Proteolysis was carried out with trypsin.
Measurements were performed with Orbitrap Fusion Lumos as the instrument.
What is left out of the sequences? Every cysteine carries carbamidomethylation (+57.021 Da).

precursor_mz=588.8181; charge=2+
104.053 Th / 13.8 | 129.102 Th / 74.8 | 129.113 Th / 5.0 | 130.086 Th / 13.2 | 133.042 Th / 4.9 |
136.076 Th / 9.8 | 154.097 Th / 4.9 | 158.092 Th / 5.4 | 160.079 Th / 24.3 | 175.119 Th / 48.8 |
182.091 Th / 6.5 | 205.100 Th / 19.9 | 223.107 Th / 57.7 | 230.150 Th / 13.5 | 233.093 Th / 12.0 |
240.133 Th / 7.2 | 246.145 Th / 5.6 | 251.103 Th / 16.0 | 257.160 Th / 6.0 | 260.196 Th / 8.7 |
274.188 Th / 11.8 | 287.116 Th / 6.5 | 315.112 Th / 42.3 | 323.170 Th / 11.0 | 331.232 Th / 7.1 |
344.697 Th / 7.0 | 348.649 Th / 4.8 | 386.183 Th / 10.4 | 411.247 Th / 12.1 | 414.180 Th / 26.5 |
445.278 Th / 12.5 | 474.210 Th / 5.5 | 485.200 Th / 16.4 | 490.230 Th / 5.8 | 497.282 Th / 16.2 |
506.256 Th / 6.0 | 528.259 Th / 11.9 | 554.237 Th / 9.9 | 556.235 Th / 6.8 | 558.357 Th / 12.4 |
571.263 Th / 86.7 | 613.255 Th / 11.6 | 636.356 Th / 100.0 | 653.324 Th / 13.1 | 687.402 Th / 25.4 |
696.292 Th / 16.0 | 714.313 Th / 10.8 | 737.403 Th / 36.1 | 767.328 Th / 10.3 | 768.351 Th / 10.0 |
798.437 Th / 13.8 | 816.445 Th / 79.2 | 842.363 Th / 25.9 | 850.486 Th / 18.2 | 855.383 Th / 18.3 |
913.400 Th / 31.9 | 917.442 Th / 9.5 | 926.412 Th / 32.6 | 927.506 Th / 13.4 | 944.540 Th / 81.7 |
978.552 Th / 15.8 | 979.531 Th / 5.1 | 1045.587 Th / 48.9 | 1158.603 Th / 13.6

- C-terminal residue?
  K, that is, lysine.

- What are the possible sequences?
  MTKEELNALK, probability 99%

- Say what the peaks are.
  immonium M (104.05); y1-18 (129.10); y1-17 (130.09); a2 (205.10); b2 (233.09); y2 (260.20); y3 (331.23); y4 (445.28); b4 (490.23); y5 (558.36); y6 (687.40); y7-18 (798.44); y7 (816.45); b8 (917.44); y8-17 (927.51); y8 (944.54); y9 (1045.59)